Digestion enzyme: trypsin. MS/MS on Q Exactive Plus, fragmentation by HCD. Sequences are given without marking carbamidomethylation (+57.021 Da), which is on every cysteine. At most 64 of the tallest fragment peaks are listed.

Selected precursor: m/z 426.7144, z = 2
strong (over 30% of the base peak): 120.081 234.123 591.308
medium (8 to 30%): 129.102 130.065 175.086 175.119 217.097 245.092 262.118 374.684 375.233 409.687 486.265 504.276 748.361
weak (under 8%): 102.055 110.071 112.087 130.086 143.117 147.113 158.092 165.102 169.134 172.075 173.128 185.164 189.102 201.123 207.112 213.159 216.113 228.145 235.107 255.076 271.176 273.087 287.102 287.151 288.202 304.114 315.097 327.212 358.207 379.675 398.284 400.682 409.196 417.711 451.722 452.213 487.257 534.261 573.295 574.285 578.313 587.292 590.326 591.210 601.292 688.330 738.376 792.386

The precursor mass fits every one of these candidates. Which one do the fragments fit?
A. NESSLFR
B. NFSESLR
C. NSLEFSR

B

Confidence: 99%
Explained peaks:
102.06: immonium E
112.09: immonium R-NH3
120.08: immonium F
158.09: y1-NH3
173.13: internal SL-CO
175.12: y1
201.12: internal SL
207.11: internal FS-CO
217.10: internal FS-H2O
234.12: a2
235.11: internal FS
245.09: b2-NH3
262.12: b2
271.18: y2-NH3
287.15: y5-H2O(2+)
288.20: y2
304.11: internal SES
358.21: y3-NH3
375.23: y3
417.71: parent-H2O(2+)
486.27: y4-H2O
504.28: y4
573.30: y5-H2O
574.29: y5-NH3
591.31: y5
738.38: y6